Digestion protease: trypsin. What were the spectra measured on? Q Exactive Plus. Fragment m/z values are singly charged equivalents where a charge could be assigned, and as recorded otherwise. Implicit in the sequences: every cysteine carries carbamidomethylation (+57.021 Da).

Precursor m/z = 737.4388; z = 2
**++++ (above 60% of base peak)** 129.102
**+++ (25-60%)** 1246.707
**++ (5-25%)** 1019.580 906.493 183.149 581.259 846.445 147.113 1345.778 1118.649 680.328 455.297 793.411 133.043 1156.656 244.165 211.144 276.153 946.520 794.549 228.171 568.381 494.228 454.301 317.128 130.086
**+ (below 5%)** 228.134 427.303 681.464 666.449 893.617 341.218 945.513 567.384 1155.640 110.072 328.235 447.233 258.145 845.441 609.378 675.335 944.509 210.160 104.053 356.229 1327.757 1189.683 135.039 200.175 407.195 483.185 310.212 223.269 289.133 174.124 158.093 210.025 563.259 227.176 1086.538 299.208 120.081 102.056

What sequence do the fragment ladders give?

In neutral form, the 2+ precursor at m/z 737.4388 has a mass of 1472.863 Da.

From the C-terminus, the y series, with water plus one proton (19.018) as its origin:
y1 147.113: +128.095 = K
y2 276.153: +129.040 = E
y3 407.195: +131.042 = M
y4 494.228: +87.033 = S
y5 581.259: +87.031 = S
y6 680.328: +99.069 = V
y7 793.411: +113.083 = L/I
y8 906.493: +113.082 = L/I
y9 1019.580: +113.087 = L/I
y10 1118.649: +99.069 = V
y11 1189.683: +71.034 = A
y12 1246.707: +57.024 = G
y13 1345.778: +99.071 = V
MH+ exceeds the last y ion by 128.09, corresponding to K

The b ions, taken from the N-terminus, build up from a proton (1.007):
b2 228.171: +227.164 = a mass that would fit K + V
b? 356.229: +128.058 = a mass that would fit Q, or A + G
b? 455.297: +99.068 = V
b? 568.381: +113.084 = L/I
b? 681.464: +113.083 = L/I
b? 794.549: +113.085 = L/I
b? 893.617: +99.068 = V
b? 1327.757: +434.140 = a stretch that the mass alone does not identify
MH+ less water exceeds the last b ion by 128.10, corresponding to K

Matched peptide: KVGAVILLVSSMEK. Calculated mass: 1472.864 Da. These steps cannot tell L from I.

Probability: 99%
Fragment annotation: 102.056 is Imm-E, 104.053 is Imm-M, 129.102 is y1-H2O, 130.086 is y1-NH3, 147.113 is y1, 200.175 is a2, 210.160 is b2-H2O, 211.144 is b2-NH3, 227.176 is int IL, 228.134 is int VGA, 228.171 is b2, 258.145 is y2-H2O, 276.153 is y2, 328.235 is a4, 341.218 is int GAVI, 356.229 is b4, 407.195 is y3, 427.303 is a5, 455.297 is b5, 494.228 is y4, 568.381 is b6, 581.259 is y5, 680.328 is y6, 681.464 is b7, 793.411 is y7, 794.549 is b8, 893.617 is b9, 906.493 is y8, 1019.580 is y9, 1118.649 is y10, 1189.683 is y11, 1246.707 is y12, 1327.757 is b13, 1345.778 is y13